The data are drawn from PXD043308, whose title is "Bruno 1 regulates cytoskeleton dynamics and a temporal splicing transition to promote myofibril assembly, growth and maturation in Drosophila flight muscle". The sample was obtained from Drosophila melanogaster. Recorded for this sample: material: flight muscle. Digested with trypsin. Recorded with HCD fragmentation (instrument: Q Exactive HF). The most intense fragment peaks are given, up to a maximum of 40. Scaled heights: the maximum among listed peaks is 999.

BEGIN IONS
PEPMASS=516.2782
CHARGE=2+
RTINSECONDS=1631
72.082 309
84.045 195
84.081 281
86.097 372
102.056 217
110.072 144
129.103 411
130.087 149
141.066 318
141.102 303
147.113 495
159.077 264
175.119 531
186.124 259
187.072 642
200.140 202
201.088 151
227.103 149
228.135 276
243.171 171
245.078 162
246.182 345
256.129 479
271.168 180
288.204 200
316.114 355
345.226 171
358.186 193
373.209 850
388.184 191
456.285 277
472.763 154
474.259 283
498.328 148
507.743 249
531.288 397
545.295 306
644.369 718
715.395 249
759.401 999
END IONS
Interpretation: SK[+57.0215]DLGEGIR [0.70]; else [+57.0215]-SKDLGEGIR [0.20]
The fragments leave the site open.
Source protein: NADH dehydrogenase [ubiquinone] 1 beta subcomplex subunit 9 (ND-B22, Q9VJZ4)
Observed mass: 1030.542 Da
Labelled peaks for the leading candidate:
  175.119 y1+
  288.204 y2+
  345.226 y3+
  531.288 y5+
  644.369 y6+
  759.401 y7+
  472.763 y8++
  388.184 b3+
  256.129 b2-NH3+
  84.045 immonium E-H2O
  86.097 immonium L/I
  102.056 immonium E